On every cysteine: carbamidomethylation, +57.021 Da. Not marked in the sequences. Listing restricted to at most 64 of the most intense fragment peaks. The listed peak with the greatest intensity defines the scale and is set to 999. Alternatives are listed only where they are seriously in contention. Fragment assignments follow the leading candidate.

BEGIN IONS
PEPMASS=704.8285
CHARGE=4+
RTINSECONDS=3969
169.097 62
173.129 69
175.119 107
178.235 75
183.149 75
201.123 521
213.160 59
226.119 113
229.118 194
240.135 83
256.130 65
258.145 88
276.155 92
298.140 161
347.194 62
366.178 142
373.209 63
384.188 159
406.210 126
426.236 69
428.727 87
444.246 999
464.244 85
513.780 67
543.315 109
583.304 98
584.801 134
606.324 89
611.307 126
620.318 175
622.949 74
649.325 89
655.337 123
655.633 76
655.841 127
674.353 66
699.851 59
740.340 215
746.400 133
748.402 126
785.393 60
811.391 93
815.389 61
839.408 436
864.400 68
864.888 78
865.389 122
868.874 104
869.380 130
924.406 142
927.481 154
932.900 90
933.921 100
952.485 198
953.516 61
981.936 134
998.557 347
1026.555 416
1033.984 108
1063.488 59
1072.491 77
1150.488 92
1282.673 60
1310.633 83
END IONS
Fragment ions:
276.16  y(2)
347.19  y(3)
444.25  y(4)
543.32  y(5)
674.35  y(6)
1150.49  y(10)
868.87  y(15)²⁺
932.90  y(16)²⁺
229.12  b(2)
740.34  b(6)
839.41  b(7)
952.49  b(8)
258.15  y(2)-H2O
426.24  y(4)-H2O
201.12  a(2)
298.14  int. PAE
869.38  y(15)²⁺ 13C
Best hit: DLLTHCVIQDDLDKDCSNMVPAEK, very likely
Mods: only the fixed ones
Molecular formula: C116H190N32O43S3
Monoisotopic mass: 2815.2827 Da
Share of listed intensity explained: 42%
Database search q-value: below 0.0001
Source protein: Acyl-coenzyme A thioesterase 11 (Acot11, Q8VHQ9)
Location: 195-218
Taxon: Mus musculus
Precursor neutral mass: 2815.285 Da

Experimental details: The analysed material came from Mus musculus. Sample conditions: strain: C57; material: sensorimotor cortex homogenate; treatment: alpha-synuclein preformed fibrils; time: 3 months post-injection; extract: phosphopeptide enrichment (PolyMAC). Proteolysis: trypsin. Acquired on Orbitrap Fusion Lumos with HCD.